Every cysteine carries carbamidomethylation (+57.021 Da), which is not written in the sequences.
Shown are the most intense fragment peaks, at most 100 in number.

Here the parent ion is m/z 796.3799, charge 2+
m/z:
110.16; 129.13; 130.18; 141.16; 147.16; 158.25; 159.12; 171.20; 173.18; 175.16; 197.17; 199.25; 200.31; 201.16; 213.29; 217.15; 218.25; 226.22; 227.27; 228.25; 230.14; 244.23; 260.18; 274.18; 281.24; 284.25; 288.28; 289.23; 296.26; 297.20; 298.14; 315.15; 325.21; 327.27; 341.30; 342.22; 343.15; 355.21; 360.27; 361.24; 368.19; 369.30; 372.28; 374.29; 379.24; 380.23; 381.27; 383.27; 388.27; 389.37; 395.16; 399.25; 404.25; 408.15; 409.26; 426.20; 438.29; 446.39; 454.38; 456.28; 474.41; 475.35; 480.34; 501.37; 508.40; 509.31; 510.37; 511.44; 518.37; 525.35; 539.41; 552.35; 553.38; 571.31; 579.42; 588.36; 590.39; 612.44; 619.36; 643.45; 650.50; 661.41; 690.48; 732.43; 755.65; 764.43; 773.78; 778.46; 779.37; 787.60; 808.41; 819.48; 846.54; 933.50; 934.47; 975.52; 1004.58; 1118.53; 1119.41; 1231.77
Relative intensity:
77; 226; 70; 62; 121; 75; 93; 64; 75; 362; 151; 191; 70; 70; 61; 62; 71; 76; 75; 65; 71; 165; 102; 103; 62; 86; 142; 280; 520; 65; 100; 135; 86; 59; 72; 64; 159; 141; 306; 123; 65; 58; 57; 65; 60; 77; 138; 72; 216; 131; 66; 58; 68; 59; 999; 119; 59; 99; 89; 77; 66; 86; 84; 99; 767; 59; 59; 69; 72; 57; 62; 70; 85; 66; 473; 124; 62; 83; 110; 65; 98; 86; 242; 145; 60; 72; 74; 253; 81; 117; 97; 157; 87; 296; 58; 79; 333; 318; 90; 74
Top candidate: TN[Deamidated]GSLNANEATETLR
Confidence in the match: 98%
Alternatives: nothing close
Chemical formula: C63H106N20O28 | Calculated mass: 1590.7485 Da | Mass error: -2.1 ppm | Share of listed intensity explained: 27% | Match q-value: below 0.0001 | Precursor neutral mass: 1590.745 Da | Order taken from the database: T1-N2, E12-T13
Annotation: 175.16 is y1 | 1004.58 is y9 | 1118.53 is y10 | 933.50 is y8 | 690.48 is y6 | 199.25 is b2-H2O | 343.15 is b4-H2O | 819.48 is y7 | 288.28 is y2 | 588.36 is b6 | 361.24 is b4 | 787.60 is p-H2O^2+ | 619.36 is y5 | 274.18 is b3 | 501.37 is y4-NH3 | 1119.41 is y10 13C | 456.28 is b5-H2O | 158.25 is y1-NH3 | 1231.77 is y11 | 518.37 is y4 | 474.41 is b5 | 571.31 is b6-NH3 | 217.15 is b2 | 934.47 is y8 13C | 372.28 is y3-NH3

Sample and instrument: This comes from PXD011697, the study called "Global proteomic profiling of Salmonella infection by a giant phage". Sample conditions: organism: Salmonella enterica serovar Typhimurium; material: cells; medium: M9CA medium with glucose. The proteins were cleaved with trypsin. The data come from Orbitrap Fusion Lumos. The fragment scans are low resolution (about ±0.5 m/z).